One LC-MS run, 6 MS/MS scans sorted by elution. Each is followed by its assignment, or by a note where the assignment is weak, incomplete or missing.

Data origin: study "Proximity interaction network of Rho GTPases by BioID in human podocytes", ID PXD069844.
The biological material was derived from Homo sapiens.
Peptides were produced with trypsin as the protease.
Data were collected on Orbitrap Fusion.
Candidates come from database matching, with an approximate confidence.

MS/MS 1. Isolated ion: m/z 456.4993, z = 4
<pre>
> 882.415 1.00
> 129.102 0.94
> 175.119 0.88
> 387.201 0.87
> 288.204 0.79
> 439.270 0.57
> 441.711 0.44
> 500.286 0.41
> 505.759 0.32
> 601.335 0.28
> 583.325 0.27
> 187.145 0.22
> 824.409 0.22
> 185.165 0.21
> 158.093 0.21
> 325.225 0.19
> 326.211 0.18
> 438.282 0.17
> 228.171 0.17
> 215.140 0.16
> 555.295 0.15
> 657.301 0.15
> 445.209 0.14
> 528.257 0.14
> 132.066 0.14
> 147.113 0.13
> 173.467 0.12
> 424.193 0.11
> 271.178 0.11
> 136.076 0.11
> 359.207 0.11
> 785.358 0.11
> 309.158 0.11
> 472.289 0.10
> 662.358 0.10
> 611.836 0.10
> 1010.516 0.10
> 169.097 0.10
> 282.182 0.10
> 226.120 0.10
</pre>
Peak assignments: no assignments
Best match: no peptide assigned

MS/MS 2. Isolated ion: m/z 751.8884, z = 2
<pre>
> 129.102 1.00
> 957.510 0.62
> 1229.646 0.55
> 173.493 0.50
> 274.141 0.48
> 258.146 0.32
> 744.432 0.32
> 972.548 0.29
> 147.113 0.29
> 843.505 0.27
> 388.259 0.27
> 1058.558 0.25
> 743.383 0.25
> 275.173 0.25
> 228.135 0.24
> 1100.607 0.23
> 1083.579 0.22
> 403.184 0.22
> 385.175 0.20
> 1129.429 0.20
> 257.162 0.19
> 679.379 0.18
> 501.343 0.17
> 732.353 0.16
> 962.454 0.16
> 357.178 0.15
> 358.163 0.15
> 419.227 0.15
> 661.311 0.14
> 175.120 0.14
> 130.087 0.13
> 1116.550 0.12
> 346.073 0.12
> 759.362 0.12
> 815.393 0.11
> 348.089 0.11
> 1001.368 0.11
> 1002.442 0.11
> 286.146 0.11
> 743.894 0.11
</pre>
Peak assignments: 147.113: y1+, 275.173: y2+, 388.259: y3+, 501.343: y4+, 744.432: y6+, 843.505: y7+, 972.548: y8+, 1100.607: y9+, 1229.646: y10+, 274.141: b2+, 403.184: b3+, 759.362: b6+, 1002.442: b8+, 129.102: y1-H2O+, 130.087: y1-NH3+, 257.162: y2-H2O+, 258.146: y2-NH3+, 1083.579: y9-NH3+, 385.175: b3-H2O+, 743.383: precursor-NH3++, 357.178: int. QEV
Best match: SK[Carboxymethyl]EQEVNELLQK (moderate)

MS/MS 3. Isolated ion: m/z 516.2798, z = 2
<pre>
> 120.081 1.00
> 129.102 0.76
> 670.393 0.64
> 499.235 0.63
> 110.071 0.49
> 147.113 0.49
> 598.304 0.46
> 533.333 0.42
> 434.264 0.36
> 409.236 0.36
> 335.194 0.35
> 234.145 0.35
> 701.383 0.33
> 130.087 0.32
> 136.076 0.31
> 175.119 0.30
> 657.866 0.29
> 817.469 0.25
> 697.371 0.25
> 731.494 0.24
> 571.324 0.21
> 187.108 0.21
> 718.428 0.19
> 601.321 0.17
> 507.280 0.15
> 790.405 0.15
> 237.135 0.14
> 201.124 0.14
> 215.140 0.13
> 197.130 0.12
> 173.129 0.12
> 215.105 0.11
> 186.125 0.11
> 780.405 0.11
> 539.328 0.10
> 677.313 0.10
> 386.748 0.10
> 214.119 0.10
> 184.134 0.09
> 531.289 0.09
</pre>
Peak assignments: 147.113: y1+, 234.145: y2+, 335.194: y3+, 434.264: y4+, 533.333: y5+, 670.393: y6+, 817.469: y7+, 409.236: y7++, 215.105: b2+, 499.235: b4+, 598.304: b5+, 697.371: b6+, 129.102: y1-H2O+, 130.087: y1-NH3+, 780.405: b7-H2O+, 187.108: a2+, 507.280: precursor-H2O++, 173.129: int. VT-CO, 201.124: int. VT, 237.135: int. HV, 110.071: imm(H), 120.081: imm(F)
Best match: [Formyl]-SVFHVVTSK (moderate) or S[Formyl]VFHVVTSK (very weak)
Same sequence; the site is what is uncertain.
Taxon: Homo sapiens

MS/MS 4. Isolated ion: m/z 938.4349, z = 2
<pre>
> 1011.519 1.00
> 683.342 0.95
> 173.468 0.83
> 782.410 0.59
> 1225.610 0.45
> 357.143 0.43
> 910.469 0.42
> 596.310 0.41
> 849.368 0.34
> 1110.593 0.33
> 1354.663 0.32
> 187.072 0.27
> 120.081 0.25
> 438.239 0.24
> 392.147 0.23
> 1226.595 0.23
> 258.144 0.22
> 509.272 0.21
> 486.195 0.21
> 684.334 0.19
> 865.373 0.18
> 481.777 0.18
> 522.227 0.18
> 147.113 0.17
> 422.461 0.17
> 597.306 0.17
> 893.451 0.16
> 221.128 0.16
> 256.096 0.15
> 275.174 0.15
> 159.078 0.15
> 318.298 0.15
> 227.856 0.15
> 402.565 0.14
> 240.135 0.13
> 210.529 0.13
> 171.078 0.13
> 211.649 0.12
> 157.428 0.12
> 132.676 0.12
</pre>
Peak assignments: 147.113: y1+, 275.174: y2+, 438.239: y3+, 509.272: y4+, 596.310: y5+, 683.342: y6+, 782.410: y7+, 910.469: y8+, 1011.519: y9+, 1110.593: y10+, 1225.610: y11+, 1354.663: y12+, 187.072: b2+, 522.227: b5+, 865.373: b8+, 258.144: y2-NH3+, 893.451: y8-NH3+, 256.096: b3-H2O+, 357.143: b4-H2O+, 159.078: a2+, 392.147: int. FED, 120.081: imm(F)
Best match: N[Deamidated]ASTFEDVTQVSSAYQK (very strong)
Theoretical neutral mass: 1874.8534 Da
Matched intensity: 67%
Taxon: Homo sapiens
Residues whose order the peaks leave open: N1-A2, S3-F5

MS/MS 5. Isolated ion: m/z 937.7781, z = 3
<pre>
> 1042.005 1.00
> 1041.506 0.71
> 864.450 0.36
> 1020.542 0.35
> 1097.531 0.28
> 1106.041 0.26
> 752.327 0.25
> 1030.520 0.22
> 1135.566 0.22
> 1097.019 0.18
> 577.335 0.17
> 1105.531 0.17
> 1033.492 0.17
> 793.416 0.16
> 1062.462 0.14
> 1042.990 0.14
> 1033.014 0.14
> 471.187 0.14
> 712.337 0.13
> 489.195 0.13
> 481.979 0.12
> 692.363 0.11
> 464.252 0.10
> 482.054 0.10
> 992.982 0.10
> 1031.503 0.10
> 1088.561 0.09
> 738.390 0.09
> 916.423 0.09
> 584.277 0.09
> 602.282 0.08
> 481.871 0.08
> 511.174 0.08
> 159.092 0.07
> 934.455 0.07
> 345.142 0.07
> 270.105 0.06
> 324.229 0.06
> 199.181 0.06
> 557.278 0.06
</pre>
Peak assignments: 464.252: y4+, 577.335: y5+, 692.363: y6+, 793.416: y7+, 864.450: y8+, 1020.542: y10+, 992.982: y19++, 1041.506: y20++, 1105.531: y21++, 489.195: b5+, 602.282: b6+, 1097.019: y21-NH3++, 471.187: b5-H2O+, 584.277: b6-H2O+, 712.337: b7-H2O+, 345.142: int. TQD, 1042.005: y20++ M+1, 1106.041: y21++ M+1
Best match: SGTQDIQPGPLFNNNADGVATDITSTR with a sodium ion in place of a proton (+21.982 Da) (unlocalised) (weak)

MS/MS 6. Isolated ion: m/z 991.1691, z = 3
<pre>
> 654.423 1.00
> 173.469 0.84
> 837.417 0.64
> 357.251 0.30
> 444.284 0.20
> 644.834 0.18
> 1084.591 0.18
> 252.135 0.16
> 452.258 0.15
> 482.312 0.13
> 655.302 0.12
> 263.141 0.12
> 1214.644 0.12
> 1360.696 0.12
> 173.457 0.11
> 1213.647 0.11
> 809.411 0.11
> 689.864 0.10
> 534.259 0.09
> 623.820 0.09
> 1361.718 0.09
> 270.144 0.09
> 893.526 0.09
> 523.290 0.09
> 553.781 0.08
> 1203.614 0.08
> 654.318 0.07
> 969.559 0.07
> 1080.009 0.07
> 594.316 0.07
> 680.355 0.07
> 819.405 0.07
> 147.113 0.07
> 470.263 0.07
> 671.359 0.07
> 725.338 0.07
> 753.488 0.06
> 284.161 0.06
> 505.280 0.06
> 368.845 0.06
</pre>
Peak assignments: 147.113: y1+, 357.251: y3+, 444.284: y4+, 654.423: y6+, 753.488: y7+, 969.559: y9+, 1084.591: y10+, 1213.647: y11+, 1360.696: y12+, 837.417: b7+, 553.781: b10++, 819.405: b7-H2O+, 594.316: b11-H2O++, 644.834: b12-H2O++, 680.355: b13-H2O++, 252.135: int. PAT-H2O, 270.144: int. PAT, 470.263: int. PATVT, 1214.644: y11+ M+1
Best match: [Formyl]-HKSDVEIPATVTAFSFEDDTVPLSPLK (very weak)